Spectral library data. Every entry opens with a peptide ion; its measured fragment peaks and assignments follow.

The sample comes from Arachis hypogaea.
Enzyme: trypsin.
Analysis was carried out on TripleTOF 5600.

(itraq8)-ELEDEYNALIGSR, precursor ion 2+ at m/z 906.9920
1. 136.075/28% <imm Y>
2. 138.040/19%
3. 145.105/23%
4. 147.113/17%
5. 158.098/15%
6. 162.098/21%
7. 163.108/38%
8. 175.119/40% <y1>
9. 201.181/53%
10. 201.191/21%
11. 203.183/21%
12. 205.192/26%
13. 219.193/55%
14. 221.194/24%
15. 246.146/26%
16. 255.086/41%
17. 259.090/30%
18. 288.150/17%
19. 305.210/25% <intact tag>
20. 319.181/36%
21. 358.155/19%
22. 406.262/19% <a1>
23. 415.222/19% <y4-NH3>
24. 432.258/16% <y4>
25. 433.254/17%
26. 434.251/100% <b1>
27. 434.274/28%
28. 451.315/36%
29. 528.276/15%
30. 533.309/19%
31. 538.346/17%
32. 547.336/30% <b2>
33. 608.326/17%
34. 616.361/30%
35. 618.415/18%
36. 692.417/28%
37. 791.399/51% <b4>
38. 802.457/19%
39. 887.490/19%
40. 893.459/26%
41. 893.515/19%
42. 897.949/19% <precursor-H2O++>
43. 919.484/17%
44. 920.446/24% <b5>
45. 1022.493/23%
46. 1022.520/73% <y9>
47. 1022.558/30%
48. 1031.491/16%
49. 1083.521/17% <b6>
50. 1137.544/51% <y10>
51. 1137.622/17%
52. 1146.594/16%
53. 1197.565/23% <b7>
54. 1198.595/17%
55. 1248.585/27% <y11-H2O>
56. 1266.562/38%
57. 1266.628/45%
58. 1379.649/47%
59. 1379.703/68% <y12>
60. 1381.660/18% <b9>
61. 1490.706/25%
62. 1491.687/15%
63. 1494.767/19% <b10>
64. 1775.883/19%
Assignment confidence: 0.99

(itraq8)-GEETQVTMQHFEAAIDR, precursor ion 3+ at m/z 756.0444
1. 110.073/42% <imm H>
2. 136.077/16%
3. 143.103/23%
4. 145.099/20%
5. 163.115/22%
6. 175.119/74% <y1>
7. 201.182/36%
8. 219.195/28%
9. 249.103/19%
10. 257.142/17%
11. 272.174/100%
12. 285.132/18%
13. 305.220/25%
14. 362.226/22%
15. 416.209/13%
16. 451.311/25%
17. 474.270/25% <y4>
18. 491.276/28% <b2>
19. 525.274/15%
20. 545.308/49% <y5>
21. 620.318/46% <b3>
22. 620.344/17%
23. 674.342/52% <y6>
24. 703.374/14%
25. 721.362/16% <b4>
26. 721.392/15%
27. 723.354/16% <b10++>
28. 785.404/18%
29. 821.392/36%
30. 821.422/91% <y7>
31. 821.460/14%
32. 822.444/23%
33. 831.413/20% <b5-H2O>
34. 849.398/33%
35. 849.425/54% <b5>
36. 849.441/34%
37. 849.471/18%
38. 948.484/30% <b6>
39. 948.530/14%
40. 958.453/53%
41. 958.493/25% <y8>
42. 958.505/16%
43. 958.514/21%
44. 959.477/16%
45. 1031.503/20%
46. 1031.523/16% <b7-H2O>
47. 1031.570/14%
48. 1049.534/31% <b7>
49. 1086.489/14%
50. 1086.534/16% <y9>
51. 1086.569/28%
52. 1217.555/19%
53. 1217.589/14% <y10>
54. 1217.636/14%
55. 1239.594/19%
56. 1308.658/27% <b9>
57. 1318.597/22%
58. 1318.634/27% <y11>
59. 1417.709/16% <y12>
60. 1509.761/66%
61. 1509.816/46%
62. 1959.050/16%
63. 2248.070/20%
64. 2263.332/26%
Assignment confidence: 0.99

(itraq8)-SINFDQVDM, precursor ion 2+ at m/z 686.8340
1. 130.068/18%
2. 136.078/31%
3. 143.103/25%
4. 145.101/24%
5. 147.113/19%
6. 149.119/16%
7. 150.061/30% <y1>
8. 159.093/27%
9. 160.092/20%
10. 175.122/18%
11. 201.183/52%
12. 203.186/22%
13. 205.191/15%
14. 212.109/17%
15. 213.107/15%
16. 219.194/41%
17. 244.091/20%
18. 259.094/14%
19. 265.087/46% <y2>
20. 305.206/25%
21. 305.225/16%
22. 323.224/15%
23. 343.164/16% <internal DQV>
24. 362.237/21%
25. 374.230/44%
26. 377.147/14% <internal NFD>
27. 392.245/56% <b1>
28. 420.235/19%
29. 451.308/39%
30. 451.328/26%
31. 452.289/27%
32. 487.312/14% <b2-H2O>
33. 505.322/32% <b2>
34. 505.349/14%
35. 538.348/19%
36. 581.312/51%
37. 581.331/58%
38. 583.327/15%
39. 619.361/84% <b3>
40. 619.397/46%
41. 652.385/36%
42. 654.342/14%
43. 709.377/14%
44. 747.420/15%
45. 766.432/33% <b4>
46. 766.454/28%
47. 792.416/25%
48. 864.420/15%
49. 881.455/81% <b5>
50. 881.494/41%
51. 992.498/16% <b6-NH3>
52. 1009.503/40%
53. 1009.530/61% <b6>
54. 1009.551/18%
55. 1011.557/16%
56. 1068.453/20%
57. 1108.594/24% <b7>
58. 1112.571/14%
59. 1164.513/20%
60. 1164.576/19%
61. 1277.623/16%
62. 1372.680/100% <precursor>
63. 1372.746/41%
64. 1492.776/24%
Assignment confidence: 0.99

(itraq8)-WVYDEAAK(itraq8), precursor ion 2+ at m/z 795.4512
1. 143.106/35%
2. 145.104/23%
3. 147.110/19%
4. 201.184/61%
5. 203.187/27%
6. 219.192/33%
7. 221.197/13%
8. 223.202/15%
9. 304.168/9%
10. 305.207/16%
11. 360.199/9%
12. 372.182/10%
13. 451.307/28%
14. 451.326/35% <y1>
15. 463.282/13%
16. 463.318/15%
17. 479.254/9%
18. 491.276/15%
19. 491.294/24% <b1>
20. 491.314/17%
21. 504.243/11%
22. 508.332/8%
23. 522.351/11% <y2>
24. 534.302/11%
25. 539.248/9%
26. 540.250/11%
27. 562.372/9% <a2>
28. 590.361/30% <b2>
29. 593.388/24% <y3>
30. 634.365/13%
31. 637.413/16%
32. 645.364/9%
33. 705.337/9%
34. 722.427/28% <y4>
35. 725.430/15% <a3>
36. 730.368/9%
37. 753.435/9% <b3>
38. 807.514/11%
39. 836.446/13%
40. 838.447/9%
41. 841.517/12%
42. 868.445/19% <b4>
43. 869.427/13%
44. 920.541/7%
45. 982.507/7% <y6-H2O>
46. 997.482/17% <b5>
47. 1000.484/9%
48. 1000.526/19% <y6>
49. 1001.562/11%
50. 1068.522/14% <b6>
51. 1099.598/35% <y7>
52. 1137.600/9%
53. 1139.530/8%
54. 1139.594/14%
55. 1140.576/11%
56. 1284.734/7%
57. 1285.642/25%
58. 1285.689/35%
59. 1285.720/28%
60. 1286.668/39%
61. 1371.746/18%
62. 1372.685/14%
63. 1430.778/7%
64. 1590.891/100%
Assignment confidence: 0.99

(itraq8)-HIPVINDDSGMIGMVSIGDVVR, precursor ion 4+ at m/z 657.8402
1. 104.055/17% <imm M>
2. 110.074/9% <imm H>
3. 136.078/20%
4. 145.104/10%
5. 163.108/7%
6. 169.135/16%
7. 173.131/16%
8. 175.120/28% <y1>
9. 197.131/16%
10. 201.124/11% <internal SI>
11. 201.181/15%
12. 219.194/15%
13. 257.160/9% <y2-NH3>
14. 259.094/14%
15. 272.125/9% <internal GDV>
16. 278.184/8% <b2++>
17. 286.142/7% <internal IGD>
18. 305.211/14% <intact tag>
19. 310.216/9%
20. 373.170/10% <internal SIGD>
21. 373.256/37% <y3>
22. 414.261/9%
23. 414.272/19% <a1>
24. 414.289/12%
25. 424.261/7%
26. 442.269/100% <b1>
27. 451.318/13%
28. 454.229/7%
29. 488.283/9% <y4>
30. 527.367/15% <a2>
31. 545.304/57% <y5>
32. 547.323/10% <b7++>
33. 555.352/98% <b2>
34. 556.376/8%
35. 639.342/9% <b9-H2O++>
36. 652.410/8% <b3>
37. 667.846/17% <b10-H2O++>
38. 723.470/8%
39. 745.388/11%
40. 745.421/79% <y7>
41. 745.448/16%
42. 745.472/8%
43. 751.474/41% <b4>
44. 762.393/8%
45. 780.348/8%
46. 835.580/8%
47. 844.469/13%
48. 844.499/19% <y8>
49. 864.558/8% <b5>
50. 864.580/10%
51. 911.559/10%
52. 975.526/11% <y9>
53. 978.586/8%
54. 978.595/7% <b6>
55. 1032.513/9%
56. 1032.550/28% <y10>
57. 1032.597/10%
58. 1208.653/11% <b8>
59. 1295.706/11% <b9>
60. 1334.721/19% <b10-H2O>
61. 1352.704/35% <b10>
62. 1353.733/12%
63. 1483.743/10% <b11>
64. 1653.871/9% <b13>
Assignment confidence: 0.99